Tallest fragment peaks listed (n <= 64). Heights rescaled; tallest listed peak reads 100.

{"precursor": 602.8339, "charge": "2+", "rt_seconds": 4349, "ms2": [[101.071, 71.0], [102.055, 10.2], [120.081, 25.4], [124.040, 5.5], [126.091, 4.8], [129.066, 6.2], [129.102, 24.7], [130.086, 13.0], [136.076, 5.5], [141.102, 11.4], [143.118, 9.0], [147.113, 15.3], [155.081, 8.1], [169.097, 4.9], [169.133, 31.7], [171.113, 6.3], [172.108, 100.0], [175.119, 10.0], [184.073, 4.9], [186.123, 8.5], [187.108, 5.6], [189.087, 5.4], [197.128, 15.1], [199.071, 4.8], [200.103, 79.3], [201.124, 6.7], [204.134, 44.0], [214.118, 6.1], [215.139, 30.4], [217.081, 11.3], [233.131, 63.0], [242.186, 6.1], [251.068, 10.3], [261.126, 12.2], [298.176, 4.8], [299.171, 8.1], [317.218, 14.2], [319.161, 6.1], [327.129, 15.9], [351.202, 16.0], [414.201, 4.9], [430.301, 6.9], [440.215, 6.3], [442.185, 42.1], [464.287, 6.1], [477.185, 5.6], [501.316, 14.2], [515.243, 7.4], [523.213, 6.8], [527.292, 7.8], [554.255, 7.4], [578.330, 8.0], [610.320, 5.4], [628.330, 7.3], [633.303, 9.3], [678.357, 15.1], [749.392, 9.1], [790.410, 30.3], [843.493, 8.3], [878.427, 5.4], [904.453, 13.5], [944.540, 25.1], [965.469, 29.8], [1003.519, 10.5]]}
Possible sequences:
1. M(ox)ITGDQLLIGK (confident, 99%)
Elemental formula: C52H93N13O17S | Monoisotopic mass: 1203.6533 Da | Precursor mass error: -0.1 ppm | Matched intensity: 33% | Bonds covered: 6 of 10 | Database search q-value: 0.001 | Protein: Plasma membrane ATPase (D9Q98_007739, A0A9D4THE2) | Species: Chlorella vulgaris | Residues whose order the peaks leave open: M1-I2, G4-L7
Assignments:
y1	147.113
y2	204.134
y3	317.218
y4	430.301
y8	843.493
y9	944.540
b2	261.126
y1-H2O	129.102
y1-NH3	130.086
y2-H2O	186.123
y2-NH3	187.108
b2-CH4SO	197.128
b3-CH4SO	298.176
a2	233.131
internal GDQL	414.201
imm(Q)	101.071

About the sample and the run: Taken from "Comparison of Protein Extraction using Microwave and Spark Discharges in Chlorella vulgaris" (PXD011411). Taxon: Chlorella vulgaris. Pellets bead-homogenised in TRIS/NaCl/TCEP buffer with CHAPS rinse; acetone precipitation, TCEP reduction, iodoacetamide alkylation, trypsin digestion, C18 stage-tip desalting; nano-LC reversed-phase C18 245 min gradient on Q Exactive, DDA Top10 HCD, label-free. The sample: material: whole cells; treatment: spark discharge; extract: pellet; time: directly processed. Protease for the digest: trypsin. Fragmentation by HCD; spectra measured on Q Exactive.